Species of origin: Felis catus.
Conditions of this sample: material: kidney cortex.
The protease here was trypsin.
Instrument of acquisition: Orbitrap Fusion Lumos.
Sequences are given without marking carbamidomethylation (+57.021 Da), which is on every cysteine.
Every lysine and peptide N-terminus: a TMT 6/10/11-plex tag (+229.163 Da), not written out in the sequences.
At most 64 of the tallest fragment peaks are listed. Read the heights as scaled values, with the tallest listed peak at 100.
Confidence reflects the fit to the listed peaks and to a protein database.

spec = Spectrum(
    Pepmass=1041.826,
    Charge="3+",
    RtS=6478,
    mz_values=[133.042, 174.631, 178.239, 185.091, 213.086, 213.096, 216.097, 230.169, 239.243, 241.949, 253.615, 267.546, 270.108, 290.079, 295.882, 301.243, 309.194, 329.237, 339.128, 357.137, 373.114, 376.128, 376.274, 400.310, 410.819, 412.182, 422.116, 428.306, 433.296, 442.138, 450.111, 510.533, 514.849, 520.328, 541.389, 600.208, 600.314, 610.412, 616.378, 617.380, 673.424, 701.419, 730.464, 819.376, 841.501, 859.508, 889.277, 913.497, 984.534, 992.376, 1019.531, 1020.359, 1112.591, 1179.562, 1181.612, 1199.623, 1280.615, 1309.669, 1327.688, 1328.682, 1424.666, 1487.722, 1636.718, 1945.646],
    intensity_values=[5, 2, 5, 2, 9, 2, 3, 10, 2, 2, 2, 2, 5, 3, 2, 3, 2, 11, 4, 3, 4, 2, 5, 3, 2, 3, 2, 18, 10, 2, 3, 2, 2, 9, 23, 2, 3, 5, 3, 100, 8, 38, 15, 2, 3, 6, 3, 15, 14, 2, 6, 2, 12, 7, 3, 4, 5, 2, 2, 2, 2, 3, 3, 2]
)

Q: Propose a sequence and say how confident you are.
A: VVLCPDAQSQCPDGSTCCELPSGK, 99%

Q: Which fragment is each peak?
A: y1 at 376.274 | y2 at 433.296 | y3 at 520.328 | y4 at 617.380 | y4++ at 309.194 | y5 at 730.464 | y6 at 859.508 | y7 at 1019.531 | y8 at 1179.562 | y9 at 1280.615 | y11 at 1424.666 | b1 at 329.237 | b2 at 428.306 | b3 at 541.389 | b4 at 701.419 | b6 at 913.497 | b7 at 984.534 | b8 at 1112.591 | b9 at 1199.623 | b10 at 1327.688 | b11 at 1487.722 | y6-H2O at 841.501 | b9-H2O at 1181.612 | b10-H2O at 1309.669 | a1 at 301.243 | a2 at 400.310 | a4 at 673.424 | internal-PS at 185.091 | internal-PD at 213.086 | internal-QS at 216.097 | internal-PDG at 270.108 | internal-CE at 290.079 | internal-PDGS at 357.137 | internal-CPD at 373.114 | internal-SQC at 376.128 | internal-PDAQ at 412.182 | internal-TCC at 422.116 | internal-CCE at 450.111 | C(cam) immonium at 133.042 | whole tag at 230.169 | b10 M+1 at 1328.682

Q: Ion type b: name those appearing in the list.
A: b1, b2, b3, b4, b6, b7, b8, b9, b10 and b11.

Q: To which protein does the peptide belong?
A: G-protein coupled receptors family 2 profile 1 domain-containing protein (GRN, A0ABI7ZKN1), residues 280 to 303.

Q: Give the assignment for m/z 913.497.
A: For m/z 913.497, the assignment is b6: the first 6 residues (VVLCPD), charge 1+.